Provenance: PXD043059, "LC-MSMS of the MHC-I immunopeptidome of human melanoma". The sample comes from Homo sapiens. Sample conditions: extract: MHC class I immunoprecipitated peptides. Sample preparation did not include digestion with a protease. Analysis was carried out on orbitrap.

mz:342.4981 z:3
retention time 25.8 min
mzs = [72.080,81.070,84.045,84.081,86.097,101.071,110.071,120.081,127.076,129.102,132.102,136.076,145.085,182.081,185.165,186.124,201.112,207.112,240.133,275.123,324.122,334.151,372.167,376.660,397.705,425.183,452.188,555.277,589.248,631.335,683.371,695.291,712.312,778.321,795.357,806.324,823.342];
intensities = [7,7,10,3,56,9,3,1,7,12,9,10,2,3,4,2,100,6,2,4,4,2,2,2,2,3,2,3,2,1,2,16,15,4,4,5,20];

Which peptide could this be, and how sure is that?
AYHHGEQAL 0.98

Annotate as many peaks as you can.
imm. E-H2O at 84.045 | imm. L/I at 86.097 | imm. Q at 101.071 | imm. H at 110.071 | y1 at 132.102 | imm. Y at 136.076 | a2 at 207.112 | b3 at 372.167 | int(HGEQ) at 452.188 | b6 at 695.291 | a7 at 795.357 | b7-NH3 at 806.324 | b7 at 823.342

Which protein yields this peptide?
DNA topoisomerase 2-beta (TOP2B, Q02880), residues 777 to 785.

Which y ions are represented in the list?
y1.

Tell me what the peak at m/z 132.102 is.
That's y1 at m/z 132.102, in other words the last residue (L), charge 1+.

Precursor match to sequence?
m/z (calc) = 342.4982; error = -0.2 ppm.